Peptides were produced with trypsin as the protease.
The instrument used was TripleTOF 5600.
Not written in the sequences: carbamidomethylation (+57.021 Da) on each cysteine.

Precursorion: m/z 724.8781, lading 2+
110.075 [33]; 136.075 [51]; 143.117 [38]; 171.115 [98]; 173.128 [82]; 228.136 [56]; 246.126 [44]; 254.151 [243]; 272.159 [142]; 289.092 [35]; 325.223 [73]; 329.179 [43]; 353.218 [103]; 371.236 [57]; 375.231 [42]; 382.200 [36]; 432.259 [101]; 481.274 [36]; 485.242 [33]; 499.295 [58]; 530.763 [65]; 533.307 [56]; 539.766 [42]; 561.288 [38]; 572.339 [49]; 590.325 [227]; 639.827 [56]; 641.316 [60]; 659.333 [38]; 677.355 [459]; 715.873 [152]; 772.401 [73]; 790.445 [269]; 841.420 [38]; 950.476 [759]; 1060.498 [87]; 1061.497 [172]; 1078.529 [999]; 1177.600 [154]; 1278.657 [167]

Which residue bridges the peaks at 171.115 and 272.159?
The separation is 101.044, consistent with threonine (T) at residue mass 101.048.

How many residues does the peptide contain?
Number of residues: 14.

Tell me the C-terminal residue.
Arginine (R).

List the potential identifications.
VATVQCLSGTGSLR
Match confidence: very strong

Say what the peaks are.
a2 143.12; b2 171.12; internal VQ 228.14; b3-H2O 254.15; b3 272.16; b4-H2O 353.22; b4 371.24; y3 375.23; y4 432.26; b5-H2O 481.27; b5 499.30; y10-H2O++ 530.76; y5 533.31; y10++ 539.77; y6 590.33; y12++ 639.83; b6-H2O 641.32; y7 677.36; parent-H2O++ 715.87; b7 772.40; y8 790.45; b8-H2O 841.42; y9 950.48; y10-NH3 1061.50; y10 1078.53; y11 1177.60; y12 1278.66

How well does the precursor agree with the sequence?
That is an error of -2.5 ppm, since the calculated m/z is 724.8799.